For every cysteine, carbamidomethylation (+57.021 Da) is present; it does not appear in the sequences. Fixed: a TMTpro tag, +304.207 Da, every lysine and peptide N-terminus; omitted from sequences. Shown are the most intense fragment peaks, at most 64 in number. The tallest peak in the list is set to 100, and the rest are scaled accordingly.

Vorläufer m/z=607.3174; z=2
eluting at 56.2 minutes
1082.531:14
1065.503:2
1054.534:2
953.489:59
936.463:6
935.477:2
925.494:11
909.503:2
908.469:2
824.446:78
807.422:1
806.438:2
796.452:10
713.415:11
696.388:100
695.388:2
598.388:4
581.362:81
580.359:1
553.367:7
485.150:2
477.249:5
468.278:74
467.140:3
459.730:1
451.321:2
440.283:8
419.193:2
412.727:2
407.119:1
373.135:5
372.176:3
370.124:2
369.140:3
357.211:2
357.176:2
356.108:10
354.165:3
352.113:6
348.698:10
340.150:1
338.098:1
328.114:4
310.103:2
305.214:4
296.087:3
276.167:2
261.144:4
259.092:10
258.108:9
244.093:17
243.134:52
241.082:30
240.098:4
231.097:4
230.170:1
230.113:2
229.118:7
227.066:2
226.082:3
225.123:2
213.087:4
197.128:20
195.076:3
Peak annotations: 696.388 (b3) | 581.362 (b2) | 824.446 (b4) | 468.278 (b1) | 953.489 (b5) | 243.134 (y2-H2O) | 241.082 (internal EE-H2O) | 244.093 (internal DQ) | 1082.531 (b6) | 925.494 (a5) | 796.452 (a4) | 259.092 (internal EE) | 258.108 (internal QE) | 440.283 (a1) | 229.118 (internal ID) | 553.367 (a2) | 936.463 (b5-NH3) | 373.135 (internal DQE) | 305.214 (tag ion) | 261.144 (y2) | 231.097 (internal EE-CO) | 240.098 (internal QE-H2O) | 372.176 (y3-H2O) | 935.477 (b5-H2O) | 1054.534 (a6) | 357.176 (internal IDQ) | 806.438 (b4-H2O) | 1065.503 (b6-NH3) | 230.113 (internal QE-CO) | 807.422 (b4-NH3)
Potential peptides:
1) YIDQEEL, probability 0.99
Mods: only the fixed ones
Elemental formula: C48[13C]7H85N9[15N]2O19
Monoisotopic mass: 1212.6199 Da
Error: +0.3 ppm
Share of listed intensity explained: 83%
Cleavages seen: 6 of 6
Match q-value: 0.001
Peptide ends: one end was not made by the enzyme

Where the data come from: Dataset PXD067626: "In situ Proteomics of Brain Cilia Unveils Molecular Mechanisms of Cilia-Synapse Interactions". The sample originates from Mus musculus. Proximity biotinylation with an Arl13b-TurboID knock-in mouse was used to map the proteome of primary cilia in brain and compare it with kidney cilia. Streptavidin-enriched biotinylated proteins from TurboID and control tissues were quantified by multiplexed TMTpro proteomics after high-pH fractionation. The sample: extract: streptavidin-enriched biotinylated proteins; fraction: fraction 1. Proteolysis: trypsin. Which fragmentation method? HCD.